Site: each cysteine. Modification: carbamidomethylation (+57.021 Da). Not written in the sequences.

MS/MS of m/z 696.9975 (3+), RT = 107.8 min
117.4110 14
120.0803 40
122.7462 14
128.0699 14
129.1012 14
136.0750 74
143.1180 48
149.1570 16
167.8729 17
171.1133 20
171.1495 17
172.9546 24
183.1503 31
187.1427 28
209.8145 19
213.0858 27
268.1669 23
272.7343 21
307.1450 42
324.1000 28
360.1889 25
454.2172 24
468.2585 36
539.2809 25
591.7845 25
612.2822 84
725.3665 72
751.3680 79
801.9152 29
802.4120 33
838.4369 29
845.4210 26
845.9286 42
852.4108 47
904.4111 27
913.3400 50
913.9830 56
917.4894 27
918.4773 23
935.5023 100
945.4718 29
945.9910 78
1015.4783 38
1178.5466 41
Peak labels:
307.1450	y2 +CK
454.2172	y3 +F
612.2822	y5 +SA
725.3665	y6 +I
935.5023	y8 +PL
468.2585	y8^2
171.1133	b2 +GL
129.1012	y1-H2O
917.4894	y8-H2O
918.4773	y8-NH3
143.1180	a2
120.0803	Imm-F
136.0750	Imm-Y
Best match: GLAPDVYCYDPLISAFCK (confidence 90%)
Monoisotopic mass: 2087.9696 Da | Precursor mass error: +0.5 ppm | Intensity explained: 38% | Cleavages seen: 6 of 17 | Measured neutral mass: 2087.971 Da | Stretches of unproven order: G1-L2, A3-D10, P11-L12, S14-A15, C17-K18

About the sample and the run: The material is from Lathyrus oleraceus. Recorded for this sample: material: chloroplast membrane fraction; extract: sucrose gradient membrane fraction, in-gel tryptic digest. For digestion, trypsin was used. The experiment used Orbitrap Eclipse as its mass spectrometer.